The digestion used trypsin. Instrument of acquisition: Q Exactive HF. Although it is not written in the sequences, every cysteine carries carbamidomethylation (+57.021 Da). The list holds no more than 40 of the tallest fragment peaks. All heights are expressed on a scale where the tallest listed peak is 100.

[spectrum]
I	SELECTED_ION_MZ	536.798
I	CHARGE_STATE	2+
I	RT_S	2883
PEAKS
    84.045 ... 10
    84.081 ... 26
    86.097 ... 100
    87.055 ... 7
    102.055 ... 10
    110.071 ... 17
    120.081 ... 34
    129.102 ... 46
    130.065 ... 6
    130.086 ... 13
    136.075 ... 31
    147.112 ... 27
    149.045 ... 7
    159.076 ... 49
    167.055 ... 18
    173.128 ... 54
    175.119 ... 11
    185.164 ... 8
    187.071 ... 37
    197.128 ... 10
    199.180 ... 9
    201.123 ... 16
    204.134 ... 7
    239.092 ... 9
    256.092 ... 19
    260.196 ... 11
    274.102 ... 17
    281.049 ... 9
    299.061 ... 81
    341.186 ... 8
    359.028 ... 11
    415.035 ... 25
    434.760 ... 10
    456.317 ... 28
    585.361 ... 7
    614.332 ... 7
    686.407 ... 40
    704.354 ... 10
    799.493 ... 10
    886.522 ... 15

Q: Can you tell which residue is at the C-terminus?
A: Lysine (K).

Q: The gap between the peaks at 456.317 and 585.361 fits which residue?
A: Between the peaks lies a gap of 129.044, matching glutamate (E), for which the residue mass is 129.043.

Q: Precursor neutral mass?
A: Result 1071.581 Da; calc: (m/z − 1.00728) × 2.

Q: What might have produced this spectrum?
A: DASLTEPVIK
Assignment confidence: 0.99
Could also be: n/a

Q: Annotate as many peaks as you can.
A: 86.10 -> Imm-L/I, 173.13 -> int. SL-CO, 159.08 -> a2, 129.10 -> y1-H2O, 686.41 -> y6, 187.07 -> b2, 456.32 -> y4, 147.11 -> y1, 84.08 -> Imm-K-NH3, 256.09 -> b3-H2O, 274.10 -> b3, 201.12 -> int. SL, 886.52 -> y8, 130.09 -> y1-NH3, 260.20 -> y2, 84.05 -> Imm-E-H2O, 197.13 -> int. PV, 102.06 -> Imm-E, 799.49 -> y7, 434.76 -> y8-H2O++, 585.36 -> y5

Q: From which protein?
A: Dynein axonemal light chain 1 (A0A7M7QG83), residues 336 to 345; the same sequence is also encoded elsewhere (other genes: 20).